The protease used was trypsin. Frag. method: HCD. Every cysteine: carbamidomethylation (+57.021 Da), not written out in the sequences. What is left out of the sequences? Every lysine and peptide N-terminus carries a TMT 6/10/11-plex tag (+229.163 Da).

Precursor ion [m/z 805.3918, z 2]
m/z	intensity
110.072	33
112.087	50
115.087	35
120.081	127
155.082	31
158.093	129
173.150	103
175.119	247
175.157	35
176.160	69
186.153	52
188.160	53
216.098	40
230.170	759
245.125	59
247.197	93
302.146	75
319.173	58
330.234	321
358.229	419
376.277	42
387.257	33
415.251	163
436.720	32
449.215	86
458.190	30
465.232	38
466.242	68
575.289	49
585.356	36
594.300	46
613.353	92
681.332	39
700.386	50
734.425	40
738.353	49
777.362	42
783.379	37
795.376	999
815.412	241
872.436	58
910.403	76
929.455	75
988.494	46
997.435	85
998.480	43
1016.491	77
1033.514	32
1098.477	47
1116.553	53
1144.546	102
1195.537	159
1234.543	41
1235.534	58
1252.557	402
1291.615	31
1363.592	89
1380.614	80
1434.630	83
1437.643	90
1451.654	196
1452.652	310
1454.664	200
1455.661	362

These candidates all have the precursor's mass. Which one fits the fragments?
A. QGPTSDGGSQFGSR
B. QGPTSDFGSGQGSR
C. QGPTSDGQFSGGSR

A - QGPTSDGGSQFGSR.

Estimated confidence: 99%
Labelled peaks: 795.376 (y8) | 230.170 (whole tag) | 358.229 (b1) | 1252.557 (y13) | 330.234 (a1) | 175.119 (y1) | 815.412 (b6) | 415.251 (b2) | 1195.537 (y12) | 158.093 (y1-NH3) | 120.081 (F immonium) | 1144.546 (b10) | 613.353 (b4) | 449.215 (y4-NH3) | 997.435 (y10) | 1016.491 (b9) | 910.403 (y9) | 302.146 (y3-NH3) | 929.455 (b8) | 466.242 (y4) | 245.125 (y2-NH3) | 872.436 (b7) | 319.173 (y3) | 1235.534 (y13-NH3) | 1116.553 (a10) | 112.087 (R-NH3 immonium) | 700.386 (b5) | 738.353 (y7) | 1098.477 (y11) | 594.300 (y5) | 988.494 (a9) | 998.480 (b9-H2O) | 777.362 (y8-H2O) | 1234.543 (y13-H2O) | 216.098 (internal SQ) | 681.332 (y6) | 585.356 (a4) | 387.257 (a2) | 155.082 (internal GP) | 1291.615 (b11) | 458.190 (internal PTSDG)